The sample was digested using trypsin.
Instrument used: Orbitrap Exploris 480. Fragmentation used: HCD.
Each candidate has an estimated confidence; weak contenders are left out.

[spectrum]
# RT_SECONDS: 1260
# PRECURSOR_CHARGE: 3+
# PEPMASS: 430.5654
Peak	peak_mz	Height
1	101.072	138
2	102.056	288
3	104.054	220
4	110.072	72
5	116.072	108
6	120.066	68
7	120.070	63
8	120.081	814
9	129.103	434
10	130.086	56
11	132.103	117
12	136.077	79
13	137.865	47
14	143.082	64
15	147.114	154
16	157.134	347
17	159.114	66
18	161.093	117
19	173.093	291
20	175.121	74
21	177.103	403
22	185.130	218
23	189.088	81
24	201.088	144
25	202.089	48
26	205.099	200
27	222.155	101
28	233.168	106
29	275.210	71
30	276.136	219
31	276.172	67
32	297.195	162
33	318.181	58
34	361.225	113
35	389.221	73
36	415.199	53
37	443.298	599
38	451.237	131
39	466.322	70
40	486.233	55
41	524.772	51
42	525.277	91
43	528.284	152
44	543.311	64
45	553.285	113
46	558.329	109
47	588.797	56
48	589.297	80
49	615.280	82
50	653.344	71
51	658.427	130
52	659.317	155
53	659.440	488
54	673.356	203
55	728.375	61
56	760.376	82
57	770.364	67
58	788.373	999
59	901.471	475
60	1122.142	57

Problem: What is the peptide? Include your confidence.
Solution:
  IAGFLDDDPAKK [confident]

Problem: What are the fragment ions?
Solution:
  120.081 immonium F
  129.103 y(1)-H2O
  130.086 y(1)-NH3
  147.114 y(1)
  157.134 a(2)
  177.103 int. GF-CO
  185.130 b(2)
  205.099 int. GF
  222.155 y(4)^2+
  275.210 y(2)
  276.136 int. AGF
  297.195 int. PAK
  318.181 int. GFL
  361.225 a(4)
  389.221 b(4)
  443.298 y(4)
  451.237 y(8)^2+
  524.772 y(9)^2+
  553.285 y(10)^2+
  558.329 y(5)
  588.797 y(11)^2+
  589.297 y(11)^2+ isotope
  673.356 y(6)
  770.364 y(7)-H2O
  788.373 y(7)
  901.471 y(8)

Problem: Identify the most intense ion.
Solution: The ion y(7) gives the peak at m/z 788.373; it corresponds to the last 7 residues (DDDPAKK), charge 1+.